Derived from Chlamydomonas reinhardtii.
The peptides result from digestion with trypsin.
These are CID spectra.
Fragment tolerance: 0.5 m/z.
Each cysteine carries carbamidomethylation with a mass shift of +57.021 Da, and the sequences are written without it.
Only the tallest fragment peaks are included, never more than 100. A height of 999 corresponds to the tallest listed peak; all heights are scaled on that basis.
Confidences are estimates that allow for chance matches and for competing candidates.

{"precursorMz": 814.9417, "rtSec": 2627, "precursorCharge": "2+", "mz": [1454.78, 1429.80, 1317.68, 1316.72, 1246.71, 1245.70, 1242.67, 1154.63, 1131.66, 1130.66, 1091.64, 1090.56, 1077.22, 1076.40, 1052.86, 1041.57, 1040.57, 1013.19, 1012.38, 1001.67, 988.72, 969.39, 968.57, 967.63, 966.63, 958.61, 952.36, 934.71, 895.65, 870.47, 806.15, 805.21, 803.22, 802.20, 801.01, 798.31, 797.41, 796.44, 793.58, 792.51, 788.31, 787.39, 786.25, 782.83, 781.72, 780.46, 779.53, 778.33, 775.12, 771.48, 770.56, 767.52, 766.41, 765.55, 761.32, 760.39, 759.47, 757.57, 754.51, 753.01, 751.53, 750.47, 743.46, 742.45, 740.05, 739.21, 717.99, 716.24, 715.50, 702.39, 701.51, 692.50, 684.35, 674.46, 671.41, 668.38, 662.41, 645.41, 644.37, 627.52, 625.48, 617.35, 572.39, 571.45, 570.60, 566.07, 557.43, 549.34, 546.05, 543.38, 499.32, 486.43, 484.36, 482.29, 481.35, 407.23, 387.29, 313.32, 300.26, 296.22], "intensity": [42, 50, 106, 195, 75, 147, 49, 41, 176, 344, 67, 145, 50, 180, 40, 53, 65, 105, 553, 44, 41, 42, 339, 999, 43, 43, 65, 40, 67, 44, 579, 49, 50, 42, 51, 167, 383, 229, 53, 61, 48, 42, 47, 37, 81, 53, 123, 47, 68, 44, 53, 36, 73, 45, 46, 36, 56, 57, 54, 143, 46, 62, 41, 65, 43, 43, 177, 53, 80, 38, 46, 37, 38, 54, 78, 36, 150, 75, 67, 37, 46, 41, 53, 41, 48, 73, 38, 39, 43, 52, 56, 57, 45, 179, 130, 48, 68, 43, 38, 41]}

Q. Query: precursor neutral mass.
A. Taking the proton mass 1.00728 off the m/z and then multiplying by 2 gives 1627.869 Da.

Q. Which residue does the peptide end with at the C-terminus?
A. Arginine [R].

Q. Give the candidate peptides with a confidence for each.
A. QAIADYPQANAVLVR - 99%

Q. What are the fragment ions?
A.
- y9, 967.63
- parent-H2O^2+, 806.15
- y10, 1130.66
- y9 iso1, 968.57
- y12, 1316.72
- b5-NH3, 482.29
- y10 iso1, 1131.66
- b6, 662.41
- y11, 1245.70
- b5-H2O, 481.35
- y12 iso1, 1317.68
- y13^2+, 715.50
- y6, 671.41
- b6-NH3, 645.41
- y11 iso1, 1246.71
- y3, 387.29
- b6-H2O, 644.37
- y4, 486.43
- b5, 499.32
- b7, 759.47
- y13, 1429.80
- b12, 1242.67
- b9, 958.61
- b3, 313.32
- b14, 1454.78
- b3-NH3, 296.22
- y5, 557.43

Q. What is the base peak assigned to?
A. That peak, m/z 967.63, is y9: the last 9 residues (PQANAVLVR), charge 1+.

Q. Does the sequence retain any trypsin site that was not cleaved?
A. No.

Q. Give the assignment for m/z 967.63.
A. mz=967.63; ion=y9; description=the last 9 residues (PQANAVLVR), charge 1+